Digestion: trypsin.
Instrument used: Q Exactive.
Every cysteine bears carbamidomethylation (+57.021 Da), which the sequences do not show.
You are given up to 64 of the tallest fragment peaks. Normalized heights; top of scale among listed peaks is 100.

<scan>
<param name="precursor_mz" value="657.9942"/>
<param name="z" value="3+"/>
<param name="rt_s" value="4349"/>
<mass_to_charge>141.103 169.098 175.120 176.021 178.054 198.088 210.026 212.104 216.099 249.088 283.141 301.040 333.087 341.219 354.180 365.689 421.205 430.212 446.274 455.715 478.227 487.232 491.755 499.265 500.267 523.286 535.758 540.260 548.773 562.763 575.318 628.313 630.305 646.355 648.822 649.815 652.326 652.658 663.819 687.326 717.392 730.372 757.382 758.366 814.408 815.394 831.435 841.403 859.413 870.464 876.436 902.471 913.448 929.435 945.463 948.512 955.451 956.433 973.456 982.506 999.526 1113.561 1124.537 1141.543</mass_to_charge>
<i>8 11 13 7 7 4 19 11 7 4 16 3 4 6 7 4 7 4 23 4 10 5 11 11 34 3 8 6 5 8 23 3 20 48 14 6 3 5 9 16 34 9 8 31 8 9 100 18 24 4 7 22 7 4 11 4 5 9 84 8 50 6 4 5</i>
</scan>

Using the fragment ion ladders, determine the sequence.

The precursor at m/z 657.9942 with charge 3+ has a neutral mass of 1970.961 Da.

y ladder as read from the C-terminus, with water plus a proton (19.018) as the base:
y1 175.120: +156.102 = R
y(n) 446.274: +271.154 = residues not identified by this step
y(n) 575.318: +129.044 = E
y(n) 646.355: +71.037 = A
y(n) 717.392: +71.037 = A
y(n) 831.435: +114.043 = N
y(n) 902.471: +71.036 = A
y(n) 999.526: +97.055 = P
y(n) 1113.561: +114.035 = N
The gap from the last y ion to the whole peptide (MH+) is 858.41, which corresponds to residues not identified by this step

b-ion ladder, read starting at the N-terminus, from a single proton (1.007):
b(n) 499.265: +498.258 = residues not identified by this step
b(n) 630.305: +131.040 = M
b(n) 687.326: +57.021 = G
b(n) 758.366: +71.040 = A
b(n) 859.413: +101.047 = T
b(n) 973.456: +114.043 = N
b(n) 1141.543: +168.087 = a gap that could be A + P

Reading, N- to C-terminus: {498.258}MGATNPANAAE{271.154}R (unresolved stretches are given as masses).

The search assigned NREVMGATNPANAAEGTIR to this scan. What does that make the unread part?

NREV accounts for the 498.258 gap (calc. 498.255).
GTI accounts for the 271.154 gap (calc. 271.153).
Calculated mass 1970.959 Da; observed 1970.961 Da.

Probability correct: 0.99
Peak identities:
mz,ion
831.435,y8
973.456,b9
999.526,y10
646.355,y6
717.392,y7
500.267,y10 2+
758.366,b7
859.413,b8
446.274,y4
575.318,y5
902.471,y9
630.305,b5
841.403,b8-H2O
687.326,b6
283.141,internal-NPA
175.120,y1
499.265,b4
945.463,a9
169.098,internal-PA
491.755,y10-NH3 2+
212.104,internal-NP
478.227,b9-H2O 2+
663.819,b13 2+
730.372,a7
956.433,b9-NH3
141.103,internal-PA-CO
982.506,y10-NH3
562.763,b11-NH3 2+
814.408,y8-NH3
535.758,b10 2+
421.205,b8-H2O 2+
216.099,internal-TN
354.180,internal-PANA
1113.561,y11
955.451,b9-H2O
487.232,b9 2+
548.773,y11-NH3 2+
1141.543,b11
652.658,prec-NH3 3+ M+1
198.088,internal-TN-H2O
430.212,b8 2+
652.326,prec-NH3 3+